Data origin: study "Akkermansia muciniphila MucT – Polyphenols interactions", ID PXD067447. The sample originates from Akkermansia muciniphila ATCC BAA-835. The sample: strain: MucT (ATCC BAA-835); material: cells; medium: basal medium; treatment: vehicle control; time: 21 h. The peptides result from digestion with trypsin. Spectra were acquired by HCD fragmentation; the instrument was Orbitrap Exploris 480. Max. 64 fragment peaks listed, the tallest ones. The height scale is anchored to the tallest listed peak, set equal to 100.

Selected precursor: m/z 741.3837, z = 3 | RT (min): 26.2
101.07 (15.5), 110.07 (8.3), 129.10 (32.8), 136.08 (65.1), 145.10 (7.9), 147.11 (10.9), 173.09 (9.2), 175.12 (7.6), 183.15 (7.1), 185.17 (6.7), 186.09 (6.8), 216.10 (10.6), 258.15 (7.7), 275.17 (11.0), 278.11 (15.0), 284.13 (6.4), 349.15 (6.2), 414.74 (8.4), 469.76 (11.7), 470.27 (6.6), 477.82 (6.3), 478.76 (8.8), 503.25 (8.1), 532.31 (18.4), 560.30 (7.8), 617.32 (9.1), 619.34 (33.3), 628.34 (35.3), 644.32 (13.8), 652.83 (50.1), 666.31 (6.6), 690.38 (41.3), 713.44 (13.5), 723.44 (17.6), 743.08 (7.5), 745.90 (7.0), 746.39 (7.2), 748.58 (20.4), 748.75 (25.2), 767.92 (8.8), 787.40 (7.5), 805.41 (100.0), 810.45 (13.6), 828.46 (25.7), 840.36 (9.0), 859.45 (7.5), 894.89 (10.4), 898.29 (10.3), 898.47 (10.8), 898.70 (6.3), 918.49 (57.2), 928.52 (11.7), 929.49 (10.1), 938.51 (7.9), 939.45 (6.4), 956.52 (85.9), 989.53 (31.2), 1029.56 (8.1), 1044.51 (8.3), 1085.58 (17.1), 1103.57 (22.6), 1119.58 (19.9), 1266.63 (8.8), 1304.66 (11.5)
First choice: TAVRAELSQYNALDASGSLQK [99%]
Molecular formula: C94H156N28O34 | Calculated monoisotopic mass: 2221.1339 Da | Error: -2.1 ppm | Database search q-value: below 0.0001 | Taxon: Akkermansia muciniphila | Observed mass: 2221.129 Da
Labelled peaks: {"y8": 805.41, "b9": 956.52, "immonium Y": 136.08, "y9": 918.49, "b12^2": 652.83, "y7": 690.38, "b6": 628.34, "y6": 619.34, "y1-H2O": 129.10, "y10": 989.53, "b8": 828.46, "y11": 1103.57, "b10": 1119.58, "y5": 532.31, "immonium Q": 101.07, "int(YN)": 278.11, "b12-NH3^2": 644.32, "b8-H2O": 810.45, "a9": 928.52, "b9-H2O^2": 469.76, "b12": 1304.66, "y2": 275.17, "y1": 147.11, "int(SQ)": 216.10, "b2": 173.09, "b11^2": 617.32, "y12": 1266.63, "b9^2": 478.76, "b8^2": 414.74, "a2": 145.10, "b9-H2O": 938.51, "y2-NH3": 258.15, "y8-H2O": 787.40, "int(NA)": 186.09, "int(YNA)": 349.15}